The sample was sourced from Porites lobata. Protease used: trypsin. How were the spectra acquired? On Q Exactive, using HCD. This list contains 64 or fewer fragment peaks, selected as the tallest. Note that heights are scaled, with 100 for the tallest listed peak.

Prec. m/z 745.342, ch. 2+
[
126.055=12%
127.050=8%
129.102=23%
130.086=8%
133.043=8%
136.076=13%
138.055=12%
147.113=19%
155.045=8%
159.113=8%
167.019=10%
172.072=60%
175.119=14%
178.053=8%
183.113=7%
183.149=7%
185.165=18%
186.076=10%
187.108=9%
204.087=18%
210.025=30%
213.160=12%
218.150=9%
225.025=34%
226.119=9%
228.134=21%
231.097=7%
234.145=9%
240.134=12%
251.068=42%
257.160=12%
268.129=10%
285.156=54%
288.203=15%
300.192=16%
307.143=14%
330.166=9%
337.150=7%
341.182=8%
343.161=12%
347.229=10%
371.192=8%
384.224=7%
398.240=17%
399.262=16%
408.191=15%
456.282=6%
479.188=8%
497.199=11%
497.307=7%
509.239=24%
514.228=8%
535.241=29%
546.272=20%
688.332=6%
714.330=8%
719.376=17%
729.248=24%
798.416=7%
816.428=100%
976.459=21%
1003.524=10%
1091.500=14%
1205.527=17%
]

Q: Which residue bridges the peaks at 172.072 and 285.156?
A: That is a gap of 113.084, so it matches leucine or isoleucine (L/I) (residue mass 113.084).

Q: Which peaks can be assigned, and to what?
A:
m/z 147.113: y1
m/z 307.143: y2
m/z 408.191: y3
m/z 509.239: y4
m/z 719.376: y6
m/z 816.428: y7
m/z 976.459: y8
m/z 1205.527: y10
m/z 172.072: b2
m/z 285.156: b3
m/z 514.228: b5
m/z 129.102: y1-H2O
m/z 130.086: y1-NH3
m/z 798.416: y7-H2O
m/z 155.045: b2-NH3
m/z 268.129: b3-NH3
m/z 497.199: b5-NH3
m/z 257.160: a3
m/z 228.134: internal-NL
m/z 343.161: internal-LND
m/z 133.043: imm. C(cam)

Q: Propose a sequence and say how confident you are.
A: {"GNLNDC[Carbamidomethyl]PPLTTC[Carbamidomethyl]K": "99%"}

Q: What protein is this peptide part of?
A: VWFC domain-containing protein (PLOB_00032963, A0ABN8P2I9), residues 240 to 252 (shared; other genes: 1).

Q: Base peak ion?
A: Peak m/z 816.428 -> y7: the last 7 residues (PPLTTCK), charge 1+.

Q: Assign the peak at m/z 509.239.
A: The peak at m/z 509.239 belongs to y4, i.e. the last 4 residues (TTCK), charge 1+.